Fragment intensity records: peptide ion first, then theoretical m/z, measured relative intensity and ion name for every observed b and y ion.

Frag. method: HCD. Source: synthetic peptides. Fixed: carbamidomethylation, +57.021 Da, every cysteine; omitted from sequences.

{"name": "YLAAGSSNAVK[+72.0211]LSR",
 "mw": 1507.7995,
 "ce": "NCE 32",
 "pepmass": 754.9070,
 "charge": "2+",
 "masses": [175.119,262.151,277.155,348.192,375.235,419.229,476.250,517.285,545.796,563.282,575.351,581.315,673.375,674.420,745.457,859.500,946.532,1033.564,1090.585,1161.622,1232.659,1247.663,1345.743],
 "heights": [100.0,35.2,91.8,50.3,21.0,24.2,5.5,5.8,13.0,1.1,40.3,21.8,3.4,5.7,28.6,21.4,42.7,29.7,52.3,14.8,68.3,9.7,11.2],
 "annotation": ["y(1)","y(2)","b(2)","b(3)","y(3)","b(4)","b(5)","y(9)^2","y(10)^2","b(6)","y(4)","y(11)^2","y(13)^2","y(5)","y(6)","y(7)","y(8)","y(9)","y(10)","y(11)","y(12)","b(12)","y(13)"]}

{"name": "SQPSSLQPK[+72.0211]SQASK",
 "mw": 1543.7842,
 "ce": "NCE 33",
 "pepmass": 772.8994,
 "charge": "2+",
 "masses": [147.113,216.098,234.145,305.182,433.241,513.267,520.273,665.354,720.389,817.441,945.500,1058.584,1145.616,1232.648,1329.701],
 "heights": [8.2,30.4,4.9,5.6,4.4,27.3,16.9,19.6,3.2,100.0,8.6,12.0,14.1,10.1,39.6],
 "annotation": ["y(1)","b(2)","y(2)","y(3)","y(4)","b(9)^2","y(5)","y(12)^2","y(6)","y(7)","y(8)","y(9)","y(10)","y(11)","y(12)"]}

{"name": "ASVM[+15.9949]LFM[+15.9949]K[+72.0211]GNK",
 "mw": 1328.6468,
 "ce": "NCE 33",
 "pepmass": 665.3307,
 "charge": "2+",
 "masses": [147.113,159.076,258.145,261.156,318.177,405.180,518.293,535.256,536.762,586.296,665.329,665.333,812.397,925.481,1072.517,1171.585],
 "heights": [28.5,15.7,44.0,19.5,33.2,36.7,37.8,9.1,15.3,10.0,48.8,48.8,100.0,86.4,58.2,7.9],
 "annotation": ["y(1)","b(2)","b(3)","y(2)","y(3)","b(4)","y(4)","b(9)^2","y(8)^2","y(9)^2","y(5)","b(6)","y(6)","y(7)","y(8)","y(9)"]}

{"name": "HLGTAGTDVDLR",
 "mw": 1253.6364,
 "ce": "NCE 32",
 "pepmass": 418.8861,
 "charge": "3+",
 "masses": [175.119,202.119,240.632,251.150,251.653,269.143,288.203,308.172,319.666,359.690,388.201,403.230,409.219,474.243,480.257,502.298,537.278,617.325,638.326,718.373,753.353,775.394,846.432],
 "heights": [57.1,3.2,1.4,35.6,5.5,3.1,100.0,7.3,1.5,2.2,1.6,56.0,17.7,2.3,19.1,36.9,14.5,37.6,5.0,4.5,8.6,0.9,0.6],
 "annotation": ["y(1)","y(3)^2","b(5)^2","b(2)","y(4)^2","b(6)^2","y(2)","b(3)","b(7)^2","y(6)^2","y(7)^2","y(3)","b(4)","y(9)^2","b(5)","y(4)","b(6)","y(5)","b(7)","y(6)","b(8)","y(7)","y(8)"]}

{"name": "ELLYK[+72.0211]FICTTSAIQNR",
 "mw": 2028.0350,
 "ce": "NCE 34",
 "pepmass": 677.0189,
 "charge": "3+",
 "masses": [175.119,243.134,289.162,356.218,417.220,530.305,601.342,688.374,719.397,789.421,866.466,890.469,979.550],
 "heights": [50.6,50.1,15.1,19.2,54.8,61.7,57.8,100.0,12.0,62.8,20.8,62.7,8.3],
 "annotation": ["y(1)","b(2)","y(2)","b(3)","y(3)","y(4)","y(5)","y(6)","b(5)","y(7)","b(6)","y(8)","b(7)"]}

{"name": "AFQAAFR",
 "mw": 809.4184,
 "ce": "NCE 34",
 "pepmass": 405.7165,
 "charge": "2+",
 "masses": [175.119,219.113,232.634,296.664,322.187,347.171,370.198,393.224,418.208,464.262,592.320,739.389],
 "heights": [43.4,17.3,0.9,0.4,18.5,5.0,0.3,36.2,2.8,96.8,100.0,5.4],
 "annotation": ["y(1)","b(2)","y(4)^2","y(5)^2","y(2)","b(3)","y(6)^2","y(3)","b(4)","y(4)","y(5)","y(6)"]}

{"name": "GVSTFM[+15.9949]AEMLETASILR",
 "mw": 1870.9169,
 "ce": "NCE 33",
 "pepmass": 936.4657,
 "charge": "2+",
 "masses": [157.097,175.119,244.129,288.203,488.319,559.356,660.404,789.446,902.531,1033.571,1162.614,1233.651,1380.686],
 "heights": [16.7,100.0,10.2,20.8,11.4,11.2,25.8,31.3,28.0,43.2,50.1,69.5,19.4],
 "annotation": ["b(2)","y(1)","b(3)","y(2)","y(4)","y(5)","y(6)","y(7)","y(8)","y(9)","y(10)","y(11)","y(12)"]}